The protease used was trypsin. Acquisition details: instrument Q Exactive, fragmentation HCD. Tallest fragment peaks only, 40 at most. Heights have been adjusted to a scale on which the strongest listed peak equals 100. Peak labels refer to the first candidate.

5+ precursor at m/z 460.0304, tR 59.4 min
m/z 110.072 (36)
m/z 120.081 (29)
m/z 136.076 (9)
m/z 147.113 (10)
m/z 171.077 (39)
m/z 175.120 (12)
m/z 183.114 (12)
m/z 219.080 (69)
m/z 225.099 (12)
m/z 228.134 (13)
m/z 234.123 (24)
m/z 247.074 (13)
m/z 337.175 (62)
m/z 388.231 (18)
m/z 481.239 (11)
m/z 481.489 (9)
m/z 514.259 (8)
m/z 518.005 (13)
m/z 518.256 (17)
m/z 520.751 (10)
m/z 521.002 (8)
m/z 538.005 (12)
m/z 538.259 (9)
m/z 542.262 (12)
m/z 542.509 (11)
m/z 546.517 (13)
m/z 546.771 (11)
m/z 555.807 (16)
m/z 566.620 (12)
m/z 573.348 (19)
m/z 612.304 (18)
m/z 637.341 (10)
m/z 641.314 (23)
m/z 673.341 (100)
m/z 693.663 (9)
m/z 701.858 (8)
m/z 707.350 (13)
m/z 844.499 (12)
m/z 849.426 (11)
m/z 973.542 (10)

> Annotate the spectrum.
175.120 → y1
388.231 → y3
573.348 → y4
844.499 → y7
973.542 → y8
555.807 → y9++
637.341 → y10++
701.858 → y11++
849.426 → y14++
566.620 → y14+++
612.304 → y15+++
641.314 → y16+++
228.134 → b2
110.072 → Imm-H
120.081 → Imm-F
136.076 → Imm-Y

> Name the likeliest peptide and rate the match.
LNFSHGTHEYHEGTIK(+57.02)NVR
Confidence: probable

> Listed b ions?
b2.